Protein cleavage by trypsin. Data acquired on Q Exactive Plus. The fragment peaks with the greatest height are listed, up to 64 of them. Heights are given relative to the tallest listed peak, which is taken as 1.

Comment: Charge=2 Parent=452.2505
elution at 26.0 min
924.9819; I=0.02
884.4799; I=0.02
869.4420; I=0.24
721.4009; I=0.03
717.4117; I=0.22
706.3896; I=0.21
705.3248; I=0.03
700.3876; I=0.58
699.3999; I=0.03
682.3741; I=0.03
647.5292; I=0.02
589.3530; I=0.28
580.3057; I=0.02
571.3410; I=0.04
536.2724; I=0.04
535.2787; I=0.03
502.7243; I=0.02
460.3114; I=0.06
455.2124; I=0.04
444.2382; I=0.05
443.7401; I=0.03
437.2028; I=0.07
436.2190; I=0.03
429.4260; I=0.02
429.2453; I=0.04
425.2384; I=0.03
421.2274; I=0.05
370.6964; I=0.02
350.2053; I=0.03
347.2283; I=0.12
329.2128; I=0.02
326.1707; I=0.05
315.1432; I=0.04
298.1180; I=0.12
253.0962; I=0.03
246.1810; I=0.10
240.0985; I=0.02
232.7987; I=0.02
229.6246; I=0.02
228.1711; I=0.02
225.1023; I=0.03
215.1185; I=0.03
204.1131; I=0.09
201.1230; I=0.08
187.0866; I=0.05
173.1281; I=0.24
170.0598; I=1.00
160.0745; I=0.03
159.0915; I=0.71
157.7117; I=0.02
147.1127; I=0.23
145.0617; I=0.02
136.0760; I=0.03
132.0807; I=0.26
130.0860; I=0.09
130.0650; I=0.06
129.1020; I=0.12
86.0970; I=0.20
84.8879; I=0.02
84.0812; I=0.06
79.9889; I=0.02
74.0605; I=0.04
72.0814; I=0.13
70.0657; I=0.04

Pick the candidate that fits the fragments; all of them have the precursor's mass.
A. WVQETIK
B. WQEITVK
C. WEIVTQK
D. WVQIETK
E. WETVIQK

WQEITVK (B). Counting the matched b and y ions gives 2 for A, 7 for B, 2 for C, 2 for D and 2 for E.

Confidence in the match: very strong
Peak identities: Imm-V (72.0814), Imm-T (74.0605), Imm-K-NH3 (84.0812), Imm-L/I (86.0970), y1-H2O (129.1020), y1-NH3 (130.0860), y1 (147.1127), Imm-W (159.0915), internal TV-CO (173.1281), internal TV (201.1230), y2-H2O (228.1711), y2 (246.1810), b2-NH3 (298.1180), b2 (315.1432), y3-H2O (329.2128), y3 (347.2283), y6-H2O 2+ (350.2053), parent-NH3 2+ (443.7401), y4 (460.3114), y5-H2O (571.3410), y5 (589.3530), y6-H2O (699.3999), y6-NH3 (700.3876), y6 (717.4117)